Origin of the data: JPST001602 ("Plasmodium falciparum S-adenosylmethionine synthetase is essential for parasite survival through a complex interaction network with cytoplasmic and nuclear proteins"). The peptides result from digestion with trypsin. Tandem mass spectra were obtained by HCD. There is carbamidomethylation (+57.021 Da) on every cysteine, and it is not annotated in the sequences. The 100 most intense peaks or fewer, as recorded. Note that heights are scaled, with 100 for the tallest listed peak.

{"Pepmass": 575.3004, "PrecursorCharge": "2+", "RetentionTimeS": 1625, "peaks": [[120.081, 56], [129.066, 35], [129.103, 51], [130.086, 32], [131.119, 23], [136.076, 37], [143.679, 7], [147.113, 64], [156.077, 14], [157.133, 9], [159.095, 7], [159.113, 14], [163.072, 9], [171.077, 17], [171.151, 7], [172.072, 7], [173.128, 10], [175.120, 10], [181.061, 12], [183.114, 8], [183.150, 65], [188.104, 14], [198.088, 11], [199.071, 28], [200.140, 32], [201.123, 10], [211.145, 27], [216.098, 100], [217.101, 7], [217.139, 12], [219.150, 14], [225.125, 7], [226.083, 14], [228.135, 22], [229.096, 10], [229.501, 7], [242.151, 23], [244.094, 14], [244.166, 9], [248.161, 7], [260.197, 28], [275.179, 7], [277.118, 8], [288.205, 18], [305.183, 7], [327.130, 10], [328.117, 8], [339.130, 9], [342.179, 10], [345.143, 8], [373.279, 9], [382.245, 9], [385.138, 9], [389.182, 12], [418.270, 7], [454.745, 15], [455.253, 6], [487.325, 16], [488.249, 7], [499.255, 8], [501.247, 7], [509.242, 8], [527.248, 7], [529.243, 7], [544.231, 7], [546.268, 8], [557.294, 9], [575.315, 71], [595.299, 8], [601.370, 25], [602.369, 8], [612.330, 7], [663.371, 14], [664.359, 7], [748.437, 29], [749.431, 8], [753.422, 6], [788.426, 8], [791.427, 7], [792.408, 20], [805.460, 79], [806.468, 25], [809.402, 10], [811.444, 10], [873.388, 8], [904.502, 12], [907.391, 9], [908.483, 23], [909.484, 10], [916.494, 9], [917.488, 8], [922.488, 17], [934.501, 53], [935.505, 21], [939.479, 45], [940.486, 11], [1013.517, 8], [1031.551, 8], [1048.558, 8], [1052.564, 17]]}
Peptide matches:
1. TNEGFNNILK (prob. 99%)
Theoretical neutral mass: 1148.5826 Da; Precursor mass error: +3.2 ppm; Matched intensity: 41%; Bonds covered: 8 of 9
Fragment assignments: 120.081 = imm. F | 129.103 = y1-H2O+ | 130.086 = y1-NH3+ | 147.113 = y1+ | 188.104 = a2+ | 198.088 = b2-H2O+ | 199.071 = b2-NH3+ | 216.098 = b2+ | 217.101 = b2+ M+1 | 260.197 = y2+ | 327.130 = b3-H2O+ | 328.117 = b3-NH3+ | 342.179 = internal-NNI | 345.143 = b3+ | 373.279 = y3+ | 385.138 = b4-NH3+ | 487.325 = y4+ | 601.370 = y5+ | 602.369 = y5+ M+1 | 748.437 = y6+ | 788.426 = y7-NH3+ | 805.460 = y7+ | 806.468 = y7+ M+1 | 916.494 = y8-H2O+ | 934.501 = y8+ | 935.505 = y8+ M+1